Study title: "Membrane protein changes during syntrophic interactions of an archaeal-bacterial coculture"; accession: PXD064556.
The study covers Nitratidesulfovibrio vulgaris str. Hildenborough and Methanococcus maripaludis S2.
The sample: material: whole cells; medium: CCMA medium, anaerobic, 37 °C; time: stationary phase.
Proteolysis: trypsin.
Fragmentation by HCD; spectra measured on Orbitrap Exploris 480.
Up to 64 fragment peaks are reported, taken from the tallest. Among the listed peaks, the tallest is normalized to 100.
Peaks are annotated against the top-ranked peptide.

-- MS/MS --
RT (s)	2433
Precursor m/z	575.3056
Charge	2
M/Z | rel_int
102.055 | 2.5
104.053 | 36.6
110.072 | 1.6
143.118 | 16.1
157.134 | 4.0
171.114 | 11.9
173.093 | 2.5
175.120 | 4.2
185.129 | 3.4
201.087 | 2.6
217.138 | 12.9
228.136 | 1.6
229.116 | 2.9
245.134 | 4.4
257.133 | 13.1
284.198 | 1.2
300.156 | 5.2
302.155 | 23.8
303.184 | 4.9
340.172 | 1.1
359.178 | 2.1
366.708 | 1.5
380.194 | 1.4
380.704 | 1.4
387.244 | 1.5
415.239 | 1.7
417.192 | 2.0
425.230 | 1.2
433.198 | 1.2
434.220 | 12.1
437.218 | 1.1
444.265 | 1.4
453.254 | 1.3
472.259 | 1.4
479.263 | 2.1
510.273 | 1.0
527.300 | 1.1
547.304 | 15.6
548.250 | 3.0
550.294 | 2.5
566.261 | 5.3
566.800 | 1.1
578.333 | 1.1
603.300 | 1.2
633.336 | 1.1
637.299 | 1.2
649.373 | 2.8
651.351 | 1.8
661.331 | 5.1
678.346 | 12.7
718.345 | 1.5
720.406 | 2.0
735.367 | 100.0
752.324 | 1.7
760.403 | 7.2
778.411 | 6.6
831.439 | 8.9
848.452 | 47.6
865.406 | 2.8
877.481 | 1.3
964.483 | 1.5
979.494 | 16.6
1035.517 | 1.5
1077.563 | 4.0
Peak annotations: 175.120 (y1+ +R) | 434.220 (y4+ +MGA) | 547.304 (y5+ +L) | 678.346 (y6+ +M) | 735.367 (y7+ +G) | 848.452 (y8+ +L) | 979.494 (y9+ +M) | 171.114 (b2+ +GL) | 302.155 (b3+ +M) | 415.239 (b4+ +L) | 472.259 (b5+ +G) | 603.300 (b6+ +M) | 417.192 (y4-NH3+) | 718.345 (y7-NH3+) | 143.118 (a2+) | 387.244 (a4+) | 444.265 (a5+) | 217.138 (internal-LM-CO) | 245.134 (internal-LM) | 433.198 (internal-MLGM) | 104.053 (immonium M)
Ranked matches: {"GLMLGMLMGAR": 0.99}
Modifications: none
Elemental formula: C48H88N14O12S3
Theoretical neutral mass: 1148.5868 Da
Bonds covered: 7 of 10
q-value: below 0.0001
Source protein: ADP-ribosylglycohydrolase family protein (DVU_3282, Q725Z2)
Species: Nitratidesulfovibrio vulgaris
Precursor neutral mass: 1148.597 Da